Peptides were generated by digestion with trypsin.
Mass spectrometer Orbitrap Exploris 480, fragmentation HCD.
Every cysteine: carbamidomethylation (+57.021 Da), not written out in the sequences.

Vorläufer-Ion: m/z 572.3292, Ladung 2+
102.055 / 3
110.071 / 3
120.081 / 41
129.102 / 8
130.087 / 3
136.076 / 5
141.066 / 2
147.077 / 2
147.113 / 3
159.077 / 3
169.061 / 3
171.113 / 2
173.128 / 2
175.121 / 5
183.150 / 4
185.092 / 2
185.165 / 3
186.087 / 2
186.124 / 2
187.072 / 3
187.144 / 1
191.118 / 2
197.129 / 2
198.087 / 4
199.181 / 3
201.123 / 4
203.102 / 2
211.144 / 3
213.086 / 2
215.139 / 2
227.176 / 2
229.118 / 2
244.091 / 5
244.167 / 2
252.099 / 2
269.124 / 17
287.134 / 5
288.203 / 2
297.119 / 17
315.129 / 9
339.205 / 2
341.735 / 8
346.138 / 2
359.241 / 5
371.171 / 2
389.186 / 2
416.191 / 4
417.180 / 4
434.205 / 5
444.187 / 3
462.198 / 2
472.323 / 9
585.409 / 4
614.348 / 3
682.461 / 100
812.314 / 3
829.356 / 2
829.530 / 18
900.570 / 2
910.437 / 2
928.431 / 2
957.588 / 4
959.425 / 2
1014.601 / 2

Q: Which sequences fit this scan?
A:
#1 EGGAFPILALR [0.99]

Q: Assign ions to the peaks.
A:
102.055,a1
120.081,imm F
159.077,a2
169.061,b2-H2O
175.121,y1
183.150,int(PI-CO)
186.087,int(GGA)
187.072,b2
199.181,int(IL-CO)
211.144,int(PI)
227.176,int(IL)
244.091,b3
287.134,a4
288.203,y2
297.119,b4-H2O
315.129,b4
341.735,y6(2+)
359.241,y3
434.205,a5
444.187,b5-H2O
462.198,b5
472.323,y4
585.409,y5
682.461,y6
829.530,y7
900.570,y8
957.588,y9
1014.601,y10

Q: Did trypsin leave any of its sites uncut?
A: No missed cleavages.

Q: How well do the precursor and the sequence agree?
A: -0.8 ppm, based on a calculated m/z of 572.3297.